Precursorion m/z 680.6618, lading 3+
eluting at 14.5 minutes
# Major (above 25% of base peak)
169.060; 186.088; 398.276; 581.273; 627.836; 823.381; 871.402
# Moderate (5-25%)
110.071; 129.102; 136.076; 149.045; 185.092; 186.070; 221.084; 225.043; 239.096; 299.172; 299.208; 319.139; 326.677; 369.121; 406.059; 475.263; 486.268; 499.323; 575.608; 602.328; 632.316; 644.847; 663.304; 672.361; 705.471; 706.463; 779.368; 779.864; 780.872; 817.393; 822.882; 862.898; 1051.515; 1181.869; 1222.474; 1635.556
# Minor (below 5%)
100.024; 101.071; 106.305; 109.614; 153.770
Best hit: GQLPSGSSQFPHGQKGQHY (probable, 90%)
Monoisotopic mass: 2038.9609 Da
Precursor mass error: +1.3 ppm
Bond coverage: 8 of 18
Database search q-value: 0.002
Source protein: Semenogelin-2 (SEMG2, Q02383)
Residues: 30-48
Organism: Homo sapiens
Observed mass: 2038.964 Da
Peptide ends: one end was not made by the enzyme
Residues whose order the peaks leave open: G1-Q2, G6-F10, P11-H12, G13-Q14, K15-Q17, H18-Y19
Fragment annotation: 101.071 = imm. Q, 110.071 = imm. H, 136.076 = imm. Y, 169.060 = b2-NH3, 185.092 = int(PS), 186.088 = b2, 299.172 = b3, 319.139 = y2, 581.273 = y16+++, 632.316 = y5, 779.368 = y14++, 779.864 = y14++ iso1, 817.393 = y7, 822.882 = y15++, 823.381 = y15++ iso1, 862.898 = y16-NH3++, 871.402 = y16++, 1051.515 = y9

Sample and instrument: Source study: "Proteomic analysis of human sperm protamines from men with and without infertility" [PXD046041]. Source species: Homo sapiens. The sample: material: sperm; extract: acid-extracted protamines, gel bands of protamine 1 and 2. The protease here was chymotrypsin. Instrument of acquisition: Orbitrap Fusion Lumos.